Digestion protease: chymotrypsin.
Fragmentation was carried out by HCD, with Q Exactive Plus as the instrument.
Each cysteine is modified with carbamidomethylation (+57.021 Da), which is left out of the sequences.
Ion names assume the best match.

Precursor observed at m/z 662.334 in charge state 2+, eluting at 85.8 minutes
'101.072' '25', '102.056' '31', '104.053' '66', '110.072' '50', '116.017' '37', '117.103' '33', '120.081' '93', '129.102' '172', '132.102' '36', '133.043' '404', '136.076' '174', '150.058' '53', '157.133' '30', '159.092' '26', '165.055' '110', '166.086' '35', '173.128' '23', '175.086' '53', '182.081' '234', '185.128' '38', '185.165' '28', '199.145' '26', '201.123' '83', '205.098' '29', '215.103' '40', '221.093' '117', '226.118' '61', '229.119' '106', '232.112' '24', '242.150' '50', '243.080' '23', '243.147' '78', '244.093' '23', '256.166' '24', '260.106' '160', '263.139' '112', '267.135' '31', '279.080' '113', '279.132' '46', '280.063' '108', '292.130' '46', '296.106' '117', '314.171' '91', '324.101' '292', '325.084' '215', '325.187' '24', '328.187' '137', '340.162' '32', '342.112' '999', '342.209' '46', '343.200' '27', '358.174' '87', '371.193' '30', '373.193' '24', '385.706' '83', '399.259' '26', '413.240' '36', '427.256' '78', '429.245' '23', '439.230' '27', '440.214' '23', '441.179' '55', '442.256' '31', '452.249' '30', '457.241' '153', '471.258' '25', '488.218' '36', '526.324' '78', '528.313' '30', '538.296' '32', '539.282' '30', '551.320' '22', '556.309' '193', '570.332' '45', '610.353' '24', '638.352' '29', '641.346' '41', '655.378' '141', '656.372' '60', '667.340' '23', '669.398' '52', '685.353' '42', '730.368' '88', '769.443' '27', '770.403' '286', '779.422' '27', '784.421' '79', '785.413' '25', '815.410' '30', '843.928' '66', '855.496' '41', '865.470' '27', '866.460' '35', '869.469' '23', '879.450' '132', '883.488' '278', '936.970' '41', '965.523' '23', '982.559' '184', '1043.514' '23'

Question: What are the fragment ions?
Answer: 342.112 = y2, 133.043 = immonium C(cam), 324.101 = y2-H2O, 770.403 = b7, 883.488 = b8, 182.081 = y1, 556.309 = b5, 982.559 = b9, 136.076 = immonium Y, 260.106 = VC internal, 457.241 = b4, 655.378 = b6, 328.187 = VDL internal, 229.119 = DL internal, 314.171 = DVV internal, 358.174 = b3, 385.706 = b7 2+, 201.123 = DL-CO internal, 427.256 = VVDL internal, 243.147 = b2, 226.118 = b2-NH3, 441.179 = y3, 855.496 = a8, 215.103 = DV internal, 488.218 = DLVC internal, 413.240 = DVVV internal, 866.460 = b8-NH3, 538.296 = b5-H2O, 340.162 = b3-H2O, 528.313 = a5, 539.282 = b5-NH3, 638.352 = b6-NH3, 439.230 = b4-H2O, 343.200 = KDV internal, 865.470 = b8-H2O, 199.145 = VV internal, 232.112 = VC-CO internal, 373.193 = LVC internal, 440.214 = b4-NH3, 429.245 = a4, 965.523 = b9-NH3

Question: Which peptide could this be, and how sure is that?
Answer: NKDVVVDLVCY
Estimated confidence: confident, 99%
Lower-ranked matches: none close

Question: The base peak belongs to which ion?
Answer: Peak at m/z 342.112, assigned y2: the last 2 residues (CY), charge 1+.

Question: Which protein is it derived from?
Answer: 2-oxoglutarate dehydrogenase-like, mitochondrial (OGDHL, Q9ULD0), residues 485 to 495.

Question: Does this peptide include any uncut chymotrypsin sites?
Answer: Cleavage did not occur after L8; the total is 1.